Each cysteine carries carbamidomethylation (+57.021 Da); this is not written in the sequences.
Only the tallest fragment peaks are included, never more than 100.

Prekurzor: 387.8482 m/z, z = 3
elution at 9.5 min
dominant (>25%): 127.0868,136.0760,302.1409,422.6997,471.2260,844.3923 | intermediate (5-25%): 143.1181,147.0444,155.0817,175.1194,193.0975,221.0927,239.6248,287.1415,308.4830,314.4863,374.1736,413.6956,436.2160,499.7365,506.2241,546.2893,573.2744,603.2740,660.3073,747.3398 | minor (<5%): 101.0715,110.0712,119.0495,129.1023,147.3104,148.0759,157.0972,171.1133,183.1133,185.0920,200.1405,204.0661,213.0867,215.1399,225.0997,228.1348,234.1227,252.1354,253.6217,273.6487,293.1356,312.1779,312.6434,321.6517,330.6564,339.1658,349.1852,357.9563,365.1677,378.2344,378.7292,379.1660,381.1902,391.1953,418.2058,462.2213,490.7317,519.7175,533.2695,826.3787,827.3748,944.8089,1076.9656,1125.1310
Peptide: YGPPSSHSSSR
ID confidence: very high, 99%
Also possible: nothing close
PTMs: none
Elemental formula: C48H72N16O18
Monoisotopic mass: 1160.5210 Da
Precursor error: +1.5 ppm
Cleavages seen: 9 of 10
Neutral mass: 1160.523 Da
Fragment assignments: imm(H) (110.0712); internal GP-28 (127.0868); imm(Y) (136.0760); internal GP (155.0817); internal PS-28 (157.0972); y1 (175.1194); internal PS (185.0920); a2 (193.0975); b2 (221.0927); internal SH (225.0997); internal GPP (252.1354); y5^2 (287.1415); y9^3 (314.4863); y6-18^2 (321.6517); y6^2 (330.6564); internal GPPS (339.1658); y3 (349.1852); y7-18^2 (365.1677); y7^2 (374.1736); y8-18^2 (413.6956); y4-18 (418.2058); y8^2 (422.6997); y4 (436.2160); y9-18^2 (462.2213); y9^2 (471.2260); y10-18^2 (490.7317); y10^2 (499.7365); y5 (573.2744); y6 (660.3073); y7 (747.3398); y8-18 (826.3787); y8 (844.3923)

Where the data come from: Species sampled: Homo sapiens. The peptide ions were fragmented by HCD.